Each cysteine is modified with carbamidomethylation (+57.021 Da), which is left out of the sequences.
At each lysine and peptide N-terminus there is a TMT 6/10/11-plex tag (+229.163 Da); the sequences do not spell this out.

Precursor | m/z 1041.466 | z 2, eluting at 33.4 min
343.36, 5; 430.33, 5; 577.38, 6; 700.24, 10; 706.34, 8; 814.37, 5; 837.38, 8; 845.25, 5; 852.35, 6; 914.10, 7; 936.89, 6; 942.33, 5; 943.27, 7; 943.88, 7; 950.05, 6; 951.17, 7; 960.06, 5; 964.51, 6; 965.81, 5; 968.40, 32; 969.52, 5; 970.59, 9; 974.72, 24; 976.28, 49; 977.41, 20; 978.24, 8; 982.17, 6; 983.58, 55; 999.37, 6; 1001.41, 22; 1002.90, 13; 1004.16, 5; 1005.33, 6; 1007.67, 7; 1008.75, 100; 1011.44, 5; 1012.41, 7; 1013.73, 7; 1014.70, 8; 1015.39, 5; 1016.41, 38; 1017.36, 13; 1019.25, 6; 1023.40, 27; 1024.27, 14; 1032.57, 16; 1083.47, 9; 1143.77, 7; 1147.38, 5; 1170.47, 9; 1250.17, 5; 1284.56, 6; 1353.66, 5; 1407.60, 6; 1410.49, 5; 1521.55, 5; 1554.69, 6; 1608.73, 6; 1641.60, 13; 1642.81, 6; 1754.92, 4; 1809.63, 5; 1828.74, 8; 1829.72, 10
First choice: ISGSGS[Phospho]NSDMMENSK, probability 65% or ISGS[Phospho]GSNSDMMENSK, probability 30%
The site of the modification is ambiguous.
From protein: Transcriptional regulator ATRX (ATRX, P46100); Protein positions: 47-61; Taxon: Homo sapiens
Peak assignments under the best match: 343.36 is b1; 430.33 is b2; 577.38 is y3; 700.24 is b6-H3PO4; 706.34 is y4; 814.37 is b7-H3PO4; 837.38 is y5; 968.40 is y6; 969.52 is y6 M+1; 999.37 is b8; 1016.41 is b9-H3PO4; 1017.36 is b9-H3PO4 M+1; 1032.57 is parent-H2O 2+; 1083.47 is y7; 1147.38 is b10-H3PO4; 1170.47 is y8; 1284.56 is y9; 1353.66 is y10-H3PO4; 1407.60 is b12-H3PO4; 1410.49 is y11-H3PO4; 1521.55 is b13-H3PO4; 1554.69 is y13-H3PO4; 1608.73 is b14-H3PO4; 1641.60 is y14-H3PO4

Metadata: Taxonomy: Homo sapiens. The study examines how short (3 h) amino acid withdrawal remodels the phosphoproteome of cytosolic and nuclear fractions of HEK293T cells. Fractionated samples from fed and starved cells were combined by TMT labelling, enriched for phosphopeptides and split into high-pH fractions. The sample was digested using trypsin. Measured on Orbitrap Fusion Lumos (CID). Fragment masses are of low resolution, good to about 0.5 m/z.